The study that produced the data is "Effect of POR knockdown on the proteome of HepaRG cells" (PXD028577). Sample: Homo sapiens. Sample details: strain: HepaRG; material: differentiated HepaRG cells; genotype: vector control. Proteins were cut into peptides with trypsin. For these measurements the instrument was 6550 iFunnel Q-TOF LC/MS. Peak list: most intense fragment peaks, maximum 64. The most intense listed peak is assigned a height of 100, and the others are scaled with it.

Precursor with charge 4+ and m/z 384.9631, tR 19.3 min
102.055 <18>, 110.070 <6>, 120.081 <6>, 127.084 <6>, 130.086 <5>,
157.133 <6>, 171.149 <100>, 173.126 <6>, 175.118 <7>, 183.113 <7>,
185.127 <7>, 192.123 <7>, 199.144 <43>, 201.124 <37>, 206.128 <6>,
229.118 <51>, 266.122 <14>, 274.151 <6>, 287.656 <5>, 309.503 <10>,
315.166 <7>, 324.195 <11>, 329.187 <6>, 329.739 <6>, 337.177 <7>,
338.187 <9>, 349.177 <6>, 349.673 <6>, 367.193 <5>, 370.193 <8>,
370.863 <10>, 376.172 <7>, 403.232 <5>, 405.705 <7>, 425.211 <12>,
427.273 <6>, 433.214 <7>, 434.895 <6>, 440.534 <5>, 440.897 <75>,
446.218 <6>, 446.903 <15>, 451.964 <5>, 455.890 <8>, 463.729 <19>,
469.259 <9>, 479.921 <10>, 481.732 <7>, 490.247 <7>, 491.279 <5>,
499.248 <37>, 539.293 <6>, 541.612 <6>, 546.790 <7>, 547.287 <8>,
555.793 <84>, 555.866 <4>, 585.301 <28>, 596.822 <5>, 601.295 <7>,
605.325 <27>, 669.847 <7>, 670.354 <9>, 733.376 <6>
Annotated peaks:
y1 +R	175.118
y3 +YS	425.211
y5++ +HL	338.187
y8++ +GHG	463.729
y9++ +A	499.248
y10++ +L	555.793
y10+++	370.863
y11++ +V	605.325
y12++ +E	669.847
y12+++	446.903
y13+++ +V	479.921
b2 +VV	199.144
b8++	403.232
y9-H2O++	490.247
y10-H2O++	546.790
y10-NH3++	547.287
y11-NH3++	596.822
a2	171.149
internal LA-CO	157.133
internal LA	185.127
internal VE-CO	201.124
internal VE	229.118
internal AGH	266.122
Imm-E	102.055
Imm-H	110.070
y12++ isotope	670.354
Best candidate: VVEVLAGHGHLYSR 99%
Modifications: none | Matched intensity: 63% | Cleavages seen: 10 of 13 | Source protein: Fatty acid synthase (FASN, P49327) | Residues: 1242-1255 | Observed mass: 1535.823 Da